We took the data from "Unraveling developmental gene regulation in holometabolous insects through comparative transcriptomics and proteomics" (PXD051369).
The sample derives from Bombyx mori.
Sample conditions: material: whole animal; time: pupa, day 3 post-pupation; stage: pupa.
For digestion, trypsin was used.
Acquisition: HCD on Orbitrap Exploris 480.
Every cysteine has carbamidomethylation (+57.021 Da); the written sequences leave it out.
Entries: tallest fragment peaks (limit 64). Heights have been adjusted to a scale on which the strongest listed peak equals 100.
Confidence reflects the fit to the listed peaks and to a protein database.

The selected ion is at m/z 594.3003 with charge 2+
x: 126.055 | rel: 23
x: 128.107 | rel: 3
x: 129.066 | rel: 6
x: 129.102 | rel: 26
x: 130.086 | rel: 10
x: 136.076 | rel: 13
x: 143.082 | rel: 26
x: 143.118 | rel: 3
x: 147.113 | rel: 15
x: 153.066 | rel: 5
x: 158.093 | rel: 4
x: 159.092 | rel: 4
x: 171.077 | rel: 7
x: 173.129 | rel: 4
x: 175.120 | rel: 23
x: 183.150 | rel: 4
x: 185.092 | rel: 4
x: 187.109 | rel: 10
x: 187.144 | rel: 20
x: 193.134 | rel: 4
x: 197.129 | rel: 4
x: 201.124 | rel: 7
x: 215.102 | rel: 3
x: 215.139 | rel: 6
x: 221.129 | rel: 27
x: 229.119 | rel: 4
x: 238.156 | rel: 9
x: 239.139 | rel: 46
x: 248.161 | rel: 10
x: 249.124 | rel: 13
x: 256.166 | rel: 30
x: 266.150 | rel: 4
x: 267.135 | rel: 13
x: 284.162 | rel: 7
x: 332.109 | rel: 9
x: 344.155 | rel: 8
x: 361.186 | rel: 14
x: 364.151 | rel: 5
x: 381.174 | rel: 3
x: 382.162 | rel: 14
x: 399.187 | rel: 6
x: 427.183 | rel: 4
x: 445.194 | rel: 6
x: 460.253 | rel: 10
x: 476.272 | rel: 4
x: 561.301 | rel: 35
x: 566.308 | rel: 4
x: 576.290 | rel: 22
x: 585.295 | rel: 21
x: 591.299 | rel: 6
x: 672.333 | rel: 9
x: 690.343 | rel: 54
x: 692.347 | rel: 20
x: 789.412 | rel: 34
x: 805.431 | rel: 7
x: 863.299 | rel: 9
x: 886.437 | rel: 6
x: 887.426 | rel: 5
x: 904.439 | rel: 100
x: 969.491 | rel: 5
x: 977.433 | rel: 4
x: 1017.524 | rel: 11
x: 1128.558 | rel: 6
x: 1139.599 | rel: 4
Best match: (+42.01)-QIDVETVGER - low
Neutral mass: 1186.586 Da
Matched peaks: a1 = 143.082, y1-NH3 = 158.093, b1 = 171.077, int(TV-CO) = 173.129, y1 = 175.120, int(DV-CO) = 187.109, int(TV) = 201.124, int(DV) = 215.102, int(ID) = 229.119, a2 = 256.166, b2-H2O = 266.150, b2-NH3 = 267.135, b2 = 284.162, y3-NH3 = 344.155, y3 = 361.186, b3-H2O = 381.174, b3-NH3 = 382.162, b3 = 399.187, int(DVET) = 445.194, y4 = 460.253, y5 = 561.301, prec-H2O^2 = 585.295, y6-H2O = 672.333, y6 = 690.343, y7 = 789.412, y8-H2O = 886.437, y8 = 904.439, y9 = 1017.524